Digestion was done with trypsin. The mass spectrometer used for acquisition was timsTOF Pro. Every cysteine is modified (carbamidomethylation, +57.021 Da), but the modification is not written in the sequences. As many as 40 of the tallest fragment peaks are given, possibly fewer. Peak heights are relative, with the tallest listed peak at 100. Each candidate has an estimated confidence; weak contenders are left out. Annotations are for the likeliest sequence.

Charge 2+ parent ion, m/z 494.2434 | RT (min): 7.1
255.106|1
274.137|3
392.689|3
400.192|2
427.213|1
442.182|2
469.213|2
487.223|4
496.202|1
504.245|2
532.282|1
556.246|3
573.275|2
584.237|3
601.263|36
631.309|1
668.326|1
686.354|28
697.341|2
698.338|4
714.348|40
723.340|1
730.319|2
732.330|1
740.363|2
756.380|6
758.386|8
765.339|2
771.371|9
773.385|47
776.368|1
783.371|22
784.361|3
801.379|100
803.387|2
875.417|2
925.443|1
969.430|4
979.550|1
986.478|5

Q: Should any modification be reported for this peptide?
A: No, nothing to report.

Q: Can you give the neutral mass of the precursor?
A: Neutral mass = 2 × (m/z − 1.00728) = 986.472 Da.

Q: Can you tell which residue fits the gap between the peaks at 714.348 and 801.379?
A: For a gap of 87.031, the match is serine (S), with residue mass 87.032.

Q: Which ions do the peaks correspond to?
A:
801.379 → b7
773.385 → a7
714.348 → b6
601.263 → b5
686.354 → a6
783.371 → b7-H2O
487.223 → b4
698.338 → y7-H2O
274.137 → y3
784.361 → b7-NH3
584.237 → b5-NH3
400.192 → b3
469.213 → b4-H2O
255.106 → b2-NH3

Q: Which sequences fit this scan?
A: RDQSNLSPA, probability 0.99

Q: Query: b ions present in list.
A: b3, b4, b5, b6 and b7.